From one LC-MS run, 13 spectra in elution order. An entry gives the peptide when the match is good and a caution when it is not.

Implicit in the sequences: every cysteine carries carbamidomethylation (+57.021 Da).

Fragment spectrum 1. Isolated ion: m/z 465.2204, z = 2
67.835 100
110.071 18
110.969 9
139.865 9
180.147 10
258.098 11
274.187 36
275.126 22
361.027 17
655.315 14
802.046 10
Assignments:
110.071 H immonium
274.187 y2
275.126 b2
655.315 y5
Peptide candidates: {"HHHEDVR": "uncertain, 55%", "anything else": "uncertain, 45%"}

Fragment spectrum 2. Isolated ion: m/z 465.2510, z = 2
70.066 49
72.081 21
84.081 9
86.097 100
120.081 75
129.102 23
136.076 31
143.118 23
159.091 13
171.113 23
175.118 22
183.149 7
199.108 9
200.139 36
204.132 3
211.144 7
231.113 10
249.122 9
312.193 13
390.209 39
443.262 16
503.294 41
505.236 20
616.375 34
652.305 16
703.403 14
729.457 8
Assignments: none made
Peptide candidates: unassigned

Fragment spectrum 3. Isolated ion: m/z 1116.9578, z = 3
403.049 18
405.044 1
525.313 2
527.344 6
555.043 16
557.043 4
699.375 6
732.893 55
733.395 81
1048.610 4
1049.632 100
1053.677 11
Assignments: none made
Peptide candidates: none found

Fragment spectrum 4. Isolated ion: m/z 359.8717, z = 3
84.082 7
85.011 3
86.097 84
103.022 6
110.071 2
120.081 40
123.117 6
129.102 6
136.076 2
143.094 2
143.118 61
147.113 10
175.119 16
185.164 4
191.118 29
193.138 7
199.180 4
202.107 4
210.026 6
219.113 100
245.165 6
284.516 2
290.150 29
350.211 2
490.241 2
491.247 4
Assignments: none made
Peptide candidates: no reliable match

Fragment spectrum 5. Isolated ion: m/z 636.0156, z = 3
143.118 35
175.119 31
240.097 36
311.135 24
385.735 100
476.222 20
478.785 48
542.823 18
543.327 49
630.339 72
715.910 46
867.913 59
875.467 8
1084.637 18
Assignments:
175.119 y1
385.735 y7++
476.222 b4
543.327 y5
630.339 prec-NH3+++
715.910 y13++
875.467 y16++
Peptide candidates: {"RFGDFATIVEARPITGR": "probable, 90%"}

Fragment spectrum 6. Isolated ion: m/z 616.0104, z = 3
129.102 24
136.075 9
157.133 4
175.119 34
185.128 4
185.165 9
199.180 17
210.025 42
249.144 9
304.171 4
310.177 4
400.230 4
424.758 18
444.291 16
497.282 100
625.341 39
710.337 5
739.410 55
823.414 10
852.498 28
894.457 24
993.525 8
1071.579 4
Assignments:
175.119 y1
249.144 y5++
400.230 y4
497.282 y5
625.341 y6
Peptide candidates: {"DRNALVLATPGLQPAPGR": "uncertain, 60%", "LLLEHLAETSIQPPQR as its M+1 isotope": "outside chance, 10%", "anything else": "outside chance, 30%"}

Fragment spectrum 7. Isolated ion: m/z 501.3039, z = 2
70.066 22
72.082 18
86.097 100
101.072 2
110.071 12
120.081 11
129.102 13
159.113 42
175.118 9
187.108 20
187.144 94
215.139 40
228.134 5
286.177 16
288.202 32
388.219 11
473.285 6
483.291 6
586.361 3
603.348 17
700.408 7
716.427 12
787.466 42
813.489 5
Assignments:
86.097 L/I immonium
175.118 y1
187.144 a2
215.139 b2
286.177 b3
288.202 y2
603.348 y5
716.427 y6
787.466 y7
Peptide candidates: {"TLALSIDLR": "probable, 90%"}

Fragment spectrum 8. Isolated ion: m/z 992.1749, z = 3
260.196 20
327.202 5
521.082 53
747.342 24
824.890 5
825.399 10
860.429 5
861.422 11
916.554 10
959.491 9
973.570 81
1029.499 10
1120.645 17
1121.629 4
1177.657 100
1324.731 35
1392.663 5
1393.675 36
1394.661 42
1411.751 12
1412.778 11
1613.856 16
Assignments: none made
Peptide candidates: no peptide assigned

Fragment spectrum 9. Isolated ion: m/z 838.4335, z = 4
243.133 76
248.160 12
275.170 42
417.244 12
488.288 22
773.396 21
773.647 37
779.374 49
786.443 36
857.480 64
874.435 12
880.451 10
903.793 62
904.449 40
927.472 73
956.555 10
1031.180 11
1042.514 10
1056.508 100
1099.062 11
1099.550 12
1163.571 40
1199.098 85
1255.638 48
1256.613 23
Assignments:
243.133 b2
248.160 y2
903.793 y24+++
927.472 y25+++
1042.514 y18++
1099.062 y19++
1163.571 y20++
1199.098 y21++
1255.638 y22++
Peptide candidates: {"LEQSLAAQLAELEAMKGSSELQKEIEFETK": "probable, 90%"}

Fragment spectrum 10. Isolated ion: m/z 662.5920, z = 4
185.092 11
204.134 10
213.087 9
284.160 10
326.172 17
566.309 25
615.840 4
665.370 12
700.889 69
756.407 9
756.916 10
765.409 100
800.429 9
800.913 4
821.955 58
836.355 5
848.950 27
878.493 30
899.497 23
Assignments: none made
Peptide candidates: unassigned

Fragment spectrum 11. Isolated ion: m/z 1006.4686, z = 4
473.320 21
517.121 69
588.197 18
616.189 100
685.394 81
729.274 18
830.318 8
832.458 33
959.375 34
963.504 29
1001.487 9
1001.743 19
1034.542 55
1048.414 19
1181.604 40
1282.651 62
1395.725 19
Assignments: none made
Peptide candidates: unidentified

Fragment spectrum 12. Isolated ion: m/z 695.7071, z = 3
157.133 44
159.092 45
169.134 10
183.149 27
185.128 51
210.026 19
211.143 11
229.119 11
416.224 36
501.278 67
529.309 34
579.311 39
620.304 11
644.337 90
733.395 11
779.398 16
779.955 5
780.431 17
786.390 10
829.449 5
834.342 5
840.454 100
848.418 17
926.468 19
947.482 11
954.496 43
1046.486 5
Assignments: none made
Peptide candidates: unidentified

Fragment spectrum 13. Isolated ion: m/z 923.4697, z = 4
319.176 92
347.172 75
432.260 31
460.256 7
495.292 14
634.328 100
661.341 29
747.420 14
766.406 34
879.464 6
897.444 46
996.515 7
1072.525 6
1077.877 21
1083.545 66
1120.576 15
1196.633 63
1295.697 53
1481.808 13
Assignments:
319.176 a4
347.172 b4
432.260 a5
460.256 b5
495.292 y4
766.406 y7
879.464 y16++
897.444 y8
996.515 y9
1077.877 y30+++
1083.545 y10
1120.576 b12
1196.633 y11
1295.697 y12
1481.808 y14
Peptide candidates: {"AAGFIPLAHGGQPWQDSTVFESVVLSVMGVDGYKK": "probable, 90%"}

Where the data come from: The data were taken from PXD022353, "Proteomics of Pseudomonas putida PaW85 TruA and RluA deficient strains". Derived from Pseudomonas putida KT2440. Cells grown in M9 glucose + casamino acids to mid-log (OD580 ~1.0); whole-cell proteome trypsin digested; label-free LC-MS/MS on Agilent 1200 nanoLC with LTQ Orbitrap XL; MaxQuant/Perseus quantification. Sample details: strain: PaW85 (KT2440 isogenic); material: whole cells; genotype: truA deletion; medium: M9 glucose + casamino acids; time: mid-log phase. Protein cleavage by trypsin. Note that the instrument was LTQ Orbitrap XL.